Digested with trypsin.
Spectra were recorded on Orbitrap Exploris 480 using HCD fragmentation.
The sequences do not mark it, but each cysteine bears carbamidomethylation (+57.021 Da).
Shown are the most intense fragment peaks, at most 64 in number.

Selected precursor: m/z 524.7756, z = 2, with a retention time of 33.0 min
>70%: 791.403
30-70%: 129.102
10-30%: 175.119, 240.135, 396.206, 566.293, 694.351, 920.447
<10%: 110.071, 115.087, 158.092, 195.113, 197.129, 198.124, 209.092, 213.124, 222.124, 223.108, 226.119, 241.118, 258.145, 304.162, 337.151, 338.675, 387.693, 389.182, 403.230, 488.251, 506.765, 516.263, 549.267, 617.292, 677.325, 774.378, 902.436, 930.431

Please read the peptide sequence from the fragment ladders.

Precursor: m/z 524.7756; charge: 2+; neutral mass: 1047.537 Da.

The y series goes from the C-terminus, and its starting value is water plus a proton (19.018):
y1 175.119: +156.101 = R
y2 304.162: +129.043 = E
y3 403.230: +99.068 = V
y4 566.293: +163.063 = Y
y5 694.351: +128.058 = Q
y6 791.403: +97.052 = P
y7 920.447: +129.044 = E
Mass difference, last y ion to MH+: 128.10 = K

We match the spectrum to KEPQYVER, calculated mass 1047.535 Da.

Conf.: 0.99
Peak identities: 158.09 = y1-NH3, 175.12 = y1, 198.12 = int(PQ-CO), 226.12 = int(PQ), 240.14 = b2-H2O, 241.12 = b2-NH3, 258.15 = b2, 304.16 = y2, 338.68 = y5-H2O(2+), 387.69 = y6-NH3(2+), 389.18 = int(PQY), 396.21 = y6(2+), 403.23 = y3, 488.25 = int(PQYV), 516.26 = prec-NH3(2+), 549.27 = y4-NH3, 566.29 = y4, 617.29 = int(PQYVE), 677.33 = y5-NH3, 694.35 = y5, 774.38 = y6-NH3, 791.40 = y6, 902.44 = y7-H2O, 920.45 = y7